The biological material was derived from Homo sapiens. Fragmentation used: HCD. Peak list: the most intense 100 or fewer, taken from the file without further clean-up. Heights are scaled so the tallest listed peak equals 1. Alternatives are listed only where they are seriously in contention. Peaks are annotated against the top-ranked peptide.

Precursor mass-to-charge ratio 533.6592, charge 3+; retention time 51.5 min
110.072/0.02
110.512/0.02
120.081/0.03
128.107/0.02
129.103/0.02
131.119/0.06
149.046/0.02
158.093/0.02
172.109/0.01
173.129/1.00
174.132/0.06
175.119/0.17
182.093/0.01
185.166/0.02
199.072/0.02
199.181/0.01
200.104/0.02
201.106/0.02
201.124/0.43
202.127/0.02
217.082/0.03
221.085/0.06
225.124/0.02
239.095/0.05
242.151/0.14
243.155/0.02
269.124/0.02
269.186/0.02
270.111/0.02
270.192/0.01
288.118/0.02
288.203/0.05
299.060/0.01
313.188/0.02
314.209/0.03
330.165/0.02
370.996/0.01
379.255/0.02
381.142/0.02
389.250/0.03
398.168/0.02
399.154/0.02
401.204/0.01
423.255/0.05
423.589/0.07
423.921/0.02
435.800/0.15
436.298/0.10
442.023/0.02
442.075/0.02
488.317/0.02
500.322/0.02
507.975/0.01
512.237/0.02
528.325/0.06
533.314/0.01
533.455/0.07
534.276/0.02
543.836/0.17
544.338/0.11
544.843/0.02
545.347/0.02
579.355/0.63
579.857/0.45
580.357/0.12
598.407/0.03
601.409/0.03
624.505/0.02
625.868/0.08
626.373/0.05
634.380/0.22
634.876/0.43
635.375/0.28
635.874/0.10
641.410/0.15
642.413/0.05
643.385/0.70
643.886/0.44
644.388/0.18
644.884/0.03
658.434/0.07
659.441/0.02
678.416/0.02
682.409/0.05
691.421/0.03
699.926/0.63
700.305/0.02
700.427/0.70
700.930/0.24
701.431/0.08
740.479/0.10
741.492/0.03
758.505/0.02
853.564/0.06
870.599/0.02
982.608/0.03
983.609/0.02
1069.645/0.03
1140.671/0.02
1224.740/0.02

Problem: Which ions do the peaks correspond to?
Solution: 175.119: y(1) | 288.203: y(2) | 658.434: y(5) | 379.255: y(6)++ | 870.599: y(7) | 435.800: y(7)++ | 500.322: y(8)++ | 543.836: y(9)++ | 579.355: y(10)++ | 643.385: y(11)++ | 699.926: y(12)++ | 201.124: b(2) | 314.209: b(3) | 158.093: y(1)-NH3 | 270.192: y(2)-H2O | 528.325: y(4)-NH3 | 641.410: y(5)-NH3 | 740.479: y(6)-NH3 | 853.564: y(7)-NH3 | 982.608: y(8)-NH3 | 1069.645: y(9)-NH3 | 1140.671: y(10)-NH3 | 634.380: y(11)-H2O++ | 634.876: y(11)-NH3++ | 691.421: y(12)-NH3++ | 173.129: a(2) | 172.109: internal-QA-CO | 199.072: internal-SE-H2O | 200.104: internal-QA | 217.082: internal-SE | 242.151: internal-IQ | 270.111: internal-ASE-H2O | 288.118: internal-ASE | 313.188: internal-IQA | 330.165: internal-SEL | 401.204: internal-ASEL | 174.132: a(2) iso1 | 202.127: b(2) iso1 | 243.155: internal-IQ iso1 | 436.298: y(7)++ iso1 | 544.338: y(9)++ iso1 | 544.843: y(9)++ iso2 | 545.347: y(9)++ iso3 | 579.857: y(10)++ iso1 | 580.357: y(10)++ iso2 | 635.375: y(11)-NH3++ iso1 | 635.874: y(11)-NH3++ iso2 | 642.413: y(5)-NH3 iso1 | 643.886: y(11)++ iso1 | 644.388: y(11)++ iso2 | 644.884: y(11)++ iso3 | 659.441: y(5) iso1 | 700.427: y(12)++ iso1 | 700.930: y(12)++ iso2 | 701.431: y(12)++ iso3 | 983.609: y(8)-NH3 iso1

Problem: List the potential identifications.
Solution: SLIQASELVLTRLR
Conf.: 99%

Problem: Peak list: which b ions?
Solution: b2 and b3.

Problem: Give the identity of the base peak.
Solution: The peak at m/z 173.129 comes from a(2), that is, the first 2 residues (SL), charge 1+, minus CO.